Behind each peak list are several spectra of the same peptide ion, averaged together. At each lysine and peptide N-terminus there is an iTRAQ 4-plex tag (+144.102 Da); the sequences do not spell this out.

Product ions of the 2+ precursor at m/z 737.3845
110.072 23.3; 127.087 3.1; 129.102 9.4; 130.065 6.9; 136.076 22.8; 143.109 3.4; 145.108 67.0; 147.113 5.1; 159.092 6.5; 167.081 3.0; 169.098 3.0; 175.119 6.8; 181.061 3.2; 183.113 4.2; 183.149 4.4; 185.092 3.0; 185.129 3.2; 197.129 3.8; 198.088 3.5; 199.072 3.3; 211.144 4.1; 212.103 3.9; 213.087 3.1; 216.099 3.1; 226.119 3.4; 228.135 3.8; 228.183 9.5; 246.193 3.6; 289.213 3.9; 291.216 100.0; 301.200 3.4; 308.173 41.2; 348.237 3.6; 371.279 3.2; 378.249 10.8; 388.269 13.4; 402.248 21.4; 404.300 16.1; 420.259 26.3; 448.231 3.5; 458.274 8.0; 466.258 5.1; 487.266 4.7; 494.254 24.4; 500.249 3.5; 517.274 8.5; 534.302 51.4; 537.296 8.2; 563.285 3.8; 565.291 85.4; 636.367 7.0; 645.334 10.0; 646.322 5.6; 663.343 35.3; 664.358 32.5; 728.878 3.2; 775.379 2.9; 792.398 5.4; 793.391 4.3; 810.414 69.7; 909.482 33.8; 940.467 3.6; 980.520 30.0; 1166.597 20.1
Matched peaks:
- y1+ +K, 291.22
- y2+ +E, 420.26
- y3+ +N, 534.30
- y4+ +E, 663.34
- y5+ +F, 810.41
- y6+ +V, 909.48
- y7+ +A, 980.52
- y8+ +W, 1166.60
- b1+ +Y, 308.17
- b2+ +W, 494.25
- b3+ +A, 565.29
- b4+ +V, 664.36
- b6+ +FE, 940.47
- y2-H2O+, 402.25
- y3-NH3+, 517.27
- y4-H2O+, 645.33
- y5-H2O+, 792.40
- a2+, 466.26
- a3+, 537.30
- a4+, 636.37
- precursor-NH3++, 728.88
- Imm-Y, 136.08
- Imm-W, 159.09
- tag ion, 145.11
- y5-H2O+ M+1, 793.39
Call: YWAVFENEK
Confidence in the match: 99%
Modified residues: only the fixed ones
Order taken from the database: none

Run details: The sample analysed here came from Plasmodium falciparum. The method of fragmentation was HCD.